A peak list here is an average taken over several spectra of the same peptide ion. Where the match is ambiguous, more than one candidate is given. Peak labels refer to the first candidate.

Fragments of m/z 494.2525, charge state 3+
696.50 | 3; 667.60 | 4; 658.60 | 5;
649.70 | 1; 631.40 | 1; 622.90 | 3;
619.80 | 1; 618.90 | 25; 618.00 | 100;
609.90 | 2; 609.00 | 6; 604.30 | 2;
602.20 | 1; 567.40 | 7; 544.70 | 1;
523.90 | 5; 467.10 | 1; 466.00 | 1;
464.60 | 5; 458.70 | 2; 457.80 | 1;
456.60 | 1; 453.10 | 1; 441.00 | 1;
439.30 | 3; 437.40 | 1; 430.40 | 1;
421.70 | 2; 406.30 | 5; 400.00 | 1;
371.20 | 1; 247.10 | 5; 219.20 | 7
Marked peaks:
618.00  y12++
567.40  y11++
219.20  a2
609.00  y12-H2O++
247.10  b2
523.90  y10++
Putative IDs:
- FVTSGFTHASAIDK (prob. 99%)
PTMs: none | Protein: Aminopeptidase 1 (ape1, Q9USX1) | Order not shown by the fragments: F1-V2, G5-K14

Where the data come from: The biological source of the sample is Schizosaccharomyces pombe. MS2 fragmentation method: CID. The fragment scans are low resolution (about ±0.5 m/z).